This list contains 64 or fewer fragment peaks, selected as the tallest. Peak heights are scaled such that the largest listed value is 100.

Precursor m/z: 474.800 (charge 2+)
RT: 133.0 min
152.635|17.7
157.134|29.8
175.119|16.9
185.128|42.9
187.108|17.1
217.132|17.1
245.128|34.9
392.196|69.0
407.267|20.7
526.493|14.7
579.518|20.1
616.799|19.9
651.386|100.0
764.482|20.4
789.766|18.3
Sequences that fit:
1. LAIPFFLK (fairly confident)
Mods: none; Explained intensity: 73%; Backbone bonds with an ion: 3 of 7; Organism: Aquifex aeolicus; Neutral mass: 947.585 Da
Identified fragments: 157.13 [a2], 185.13 [b2], 217.13 [internal PF-CO], 245.13 [internal PF], 392.20 [internal PFF], 407.27 [y3], 651.39 [y5], 764.48 [y6]

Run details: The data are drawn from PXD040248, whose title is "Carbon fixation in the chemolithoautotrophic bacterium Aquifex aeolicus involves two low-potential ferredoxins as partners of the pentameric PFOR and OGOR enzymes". Origin (species): Aquifex aeolicus. Conditions of this sample: strain: VF5; material: cells; medium: SME mineral medium with H2/CO2 and thiosulfate; time: late exponential phase; extract: soluble fraction. Digest: trypsin. The measurements used Q Exactive as the mass spectrometer and HCD for fragmentation.